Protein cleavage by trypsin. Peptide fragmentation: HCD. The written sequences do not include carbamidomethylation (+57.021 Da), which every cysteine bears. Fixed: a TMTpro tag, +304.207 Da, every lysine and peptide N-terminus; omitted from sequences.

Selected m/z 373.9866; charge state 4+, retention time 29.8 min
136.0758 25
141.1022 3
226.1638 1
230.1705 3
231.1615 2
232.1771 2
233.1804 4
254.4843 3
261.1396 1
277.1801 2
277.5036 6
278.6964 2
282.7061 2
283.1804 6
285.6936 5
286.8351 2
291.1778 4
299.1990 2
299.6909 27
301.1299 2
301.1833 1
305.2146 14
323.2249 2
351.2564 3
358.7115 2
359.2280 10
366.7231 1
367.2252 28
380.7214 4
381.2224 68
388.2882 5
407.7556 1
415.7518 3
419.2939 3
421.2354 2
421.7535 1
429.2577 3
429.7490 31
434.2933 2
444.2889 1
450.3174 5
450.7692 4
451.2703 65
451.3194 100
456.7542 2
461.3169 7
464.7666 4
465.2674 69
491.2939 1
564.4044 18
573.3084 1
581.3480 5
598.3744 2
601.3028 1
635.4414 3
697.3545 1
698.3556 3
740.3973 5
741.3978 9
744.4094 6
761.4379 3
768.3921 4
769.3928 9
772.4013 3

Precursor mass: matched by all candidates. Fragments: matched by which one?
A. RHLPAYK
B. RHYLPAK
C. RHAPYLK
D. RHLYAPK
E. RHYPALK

Pick E, RHYPALK.

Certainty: 99%
Peaks accounted for:
- 451.32: y1
- 465.27: b5²⁺
- 381.22: b3²⁺
- 429.75: b4²⁺
- 299.69: b2²⁺
- 136.08: immonium Y
- 564.40: y2
- 305.21: intact tag
- 461.32: b1
- 744.41: b3-NH3
- 581.35: b2-NH3
- 291.18: b2-NH3²⁺
- 254.48: b3³⁺
- 761.44: b3
- 635.44: y3
- 231.16: b1²⁺
- 421.24: b4-NH3²⁺
- 598.37: b2
- 286.84: b4³⁺
- 301.13: int. HY
- 456.75: b5-NH3²⁺
- 282.71: y2²⁺
- 434.29: y1-NH3
- 226.16: y1²⁺